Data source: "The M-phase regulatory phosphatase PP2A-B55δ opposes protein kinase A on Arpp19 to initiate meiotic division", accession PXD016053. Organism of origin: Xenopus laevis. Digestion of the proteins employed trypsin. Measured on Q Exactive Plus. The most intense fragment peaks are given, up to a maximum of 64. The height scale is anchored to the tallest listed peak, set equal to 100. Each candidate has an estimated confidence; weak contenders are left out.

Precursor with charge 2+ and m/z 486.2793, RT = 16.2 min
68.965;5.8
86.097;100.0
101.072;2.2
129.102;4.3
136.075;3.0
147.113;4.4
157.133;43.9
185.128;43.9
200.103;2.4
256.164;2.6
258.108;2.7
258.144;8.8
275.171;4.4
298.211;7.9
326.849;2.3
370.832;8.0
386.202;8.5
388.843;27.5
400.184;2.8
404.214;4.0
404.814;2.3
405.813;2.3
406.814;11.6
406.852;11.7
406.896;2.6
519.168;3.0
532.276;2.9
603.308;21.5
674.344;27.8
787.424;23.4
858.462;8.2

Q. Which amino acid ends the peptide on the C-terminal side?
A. Lysine, i.e. K.

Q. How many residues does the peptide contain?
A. Its length is 9 residues.

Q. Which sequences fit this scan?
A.
#1 LALAAQEQK - 99%

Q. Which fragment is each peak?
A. imm(L/I) (86.10) | imm(Q) (101.07) | y1-H2O (129.10) | y1 (147.11) | a2 (157.13) | b2 (185.13) | internal AQ (200.10) | internal ALA (256.16) | internal QE (258.11) | y2-NH3 (258.14) | y2 (275.17) | b3 (298.21) | y3-H2O (386.20) | internal AAQE (400.18) | y3 (404.21) | y4 (532.28) | y5 (603.31) | y6 (674.34) | y7 (787.42) | y8 (858.46)